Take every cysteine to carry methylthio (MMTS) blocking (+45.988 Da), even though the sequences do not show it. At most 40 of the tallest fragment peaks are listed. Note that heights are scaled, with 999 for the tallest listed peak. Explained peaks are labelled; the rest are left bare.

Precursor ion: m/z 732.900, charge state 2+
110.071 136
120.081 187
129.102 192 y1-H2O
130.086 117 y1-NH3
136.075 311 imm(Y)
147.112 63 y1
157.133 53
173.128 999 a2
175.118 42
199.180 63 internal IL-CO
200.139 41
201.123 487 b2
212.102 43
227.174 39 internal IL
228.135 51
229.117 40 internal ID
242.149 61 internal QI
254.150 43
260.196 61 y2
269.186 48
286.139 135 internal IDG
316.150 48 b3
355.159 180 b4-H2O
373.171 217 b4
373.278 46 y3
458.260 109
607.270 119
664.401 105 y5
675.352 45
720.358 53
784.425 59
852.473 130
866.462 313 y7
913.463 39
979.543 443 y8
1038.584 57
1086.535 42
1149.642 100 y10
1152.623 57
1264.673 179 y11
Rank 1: SIDGILSDYQILK (confidence 0.99)
Modified residues: none
Formula: C66H109N15O22
Monoisotopic mass: 1463.7872 Da
Intensity explained: 76%
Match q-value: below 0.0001
Taxon: Saccharomyces cerevisiae

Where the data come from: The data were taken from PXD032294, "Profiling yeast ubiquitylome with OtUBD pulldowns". Origin (species): Saccharomyces cerevisiae. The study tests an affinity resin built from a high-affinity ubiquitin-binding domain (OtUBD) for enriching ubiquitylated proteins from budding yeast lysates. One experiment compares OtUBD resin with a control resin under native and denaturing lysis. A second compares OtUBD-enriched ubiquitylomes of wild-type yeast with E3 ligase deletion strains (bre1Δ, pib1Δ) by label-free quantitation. Proteolysis: trypsin. Instrument: Q Exactive.